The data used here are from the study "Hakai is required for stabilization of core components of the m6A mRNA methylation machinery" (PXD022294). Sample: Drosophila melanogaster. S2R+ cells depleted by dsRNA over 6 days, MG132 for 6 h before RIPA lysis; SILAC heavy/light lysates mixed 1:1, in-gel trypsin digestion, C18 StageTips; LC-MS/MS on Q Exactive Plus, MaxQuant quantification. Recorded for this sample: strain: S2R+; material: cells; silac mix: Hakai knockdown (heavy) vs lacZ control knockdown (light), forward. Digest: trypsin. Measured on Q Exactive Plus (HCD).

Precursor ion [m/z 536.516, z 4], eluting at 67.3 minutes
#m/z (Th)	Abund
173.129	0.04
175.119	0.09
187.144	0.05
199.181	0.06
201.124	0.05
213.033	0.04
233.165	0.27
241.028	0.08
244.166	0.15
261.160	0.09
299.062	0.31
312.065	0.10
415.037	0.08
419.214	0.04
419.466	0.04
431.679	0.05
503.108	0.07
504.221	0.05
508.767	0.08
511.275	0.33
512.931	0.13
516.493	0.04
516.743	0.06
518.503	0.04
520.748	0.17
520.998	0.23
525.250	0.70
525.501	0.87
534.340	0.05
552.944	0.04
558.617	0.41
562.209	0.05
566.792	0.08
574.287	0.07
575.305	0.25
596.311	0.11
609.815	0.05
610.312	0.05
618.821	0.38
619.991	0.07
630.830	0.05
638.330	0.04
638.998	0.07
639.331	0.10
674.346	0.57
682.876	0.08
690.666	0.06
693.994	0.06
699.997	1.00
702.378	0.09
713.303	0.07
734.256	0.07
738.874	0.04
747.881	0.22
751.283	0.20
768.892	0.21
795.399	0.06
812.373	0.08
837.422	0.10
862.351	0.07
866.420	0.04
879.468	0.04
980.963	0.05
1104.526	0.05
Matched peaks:
- 175.119: y_1
- 511.275: y_8++
- 512.931: y_13+++
- 534.340: y_4
- 558.617: y_14+++
- 566.792: y_9-NH3++
- 575.305: y_9++
- 596.311: y_15+++
- 609.815: y_10-H2O++
- 610.312: y_10-NH3++
- 618.821: y_10++
- 619.991: y_16+++
- 638.998: y_17+++
- 639.331: y_17+++ isotope
- 768.892: y_13++
- 837.422: y_14++
Leading candidate: C[Nethylmaleimide]GAIHGDKSQSERDFVLR
Estimated probability: 0.99
Molecular formula: C90H143N29O30S
Calculated mass: 2142.0276 Da
Intensity explained: 27%
Bonds covered: 10 of 17
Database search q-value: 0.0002
Measured neutral mass: 2142.035 Da
Order not shown by the fragments: G6-K8, S11-D14, F15-L17